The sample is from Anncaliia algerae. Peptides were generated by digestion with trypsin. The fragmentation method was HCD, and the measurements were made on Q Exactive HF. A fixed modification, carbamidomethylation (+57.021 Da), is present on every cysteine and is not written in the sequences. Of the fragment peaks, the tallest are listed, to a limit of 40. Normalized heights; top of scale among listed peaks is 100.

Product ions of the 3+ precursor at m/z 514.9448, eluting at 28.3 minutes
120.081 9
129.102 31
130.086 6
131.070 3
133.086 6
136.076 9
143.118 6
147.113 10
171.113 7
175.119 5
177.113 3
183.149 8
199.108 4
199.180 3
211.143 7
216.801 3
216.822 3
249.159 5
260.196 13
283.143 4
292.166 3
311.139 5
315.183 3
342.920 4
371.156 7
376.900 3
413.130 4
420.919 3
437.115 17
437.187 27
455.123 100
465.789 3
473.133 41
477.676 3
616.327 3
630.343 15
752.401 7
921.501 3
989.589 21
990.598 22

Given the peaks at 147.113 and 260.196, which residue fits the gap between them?
Taking the difference yields 113.083, in agreement with leucine or isoleucine (L/I), residue mass 113.084.

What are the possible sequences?
TPLYFYKPGTDLK
Estimated confidence: 99%
Lower-ranked matches: none

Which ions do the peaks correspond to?
147.113 is y1, 260.196 is y2, 630.343 is y6, 921.501 is y8, 616.327 is y10(2+), 199.108 is b2, 129.102 is y1-H2O, 130.086 is y1-NH3, 171.113 is a2, 120.081 is imm. F, 136.076 is imm. Y

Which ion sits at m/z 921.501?
The m/z 921.501 peak is y8, meaning the last 8 residues (YKPGTDLK), charge 1+.

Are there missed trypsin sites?
There are none.

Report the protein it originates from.
Uncharacterized protein (H312_03047, A0A059EXW1), residues 59 to 71.

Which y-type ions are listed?
y1, y2, y6, y8 and y10.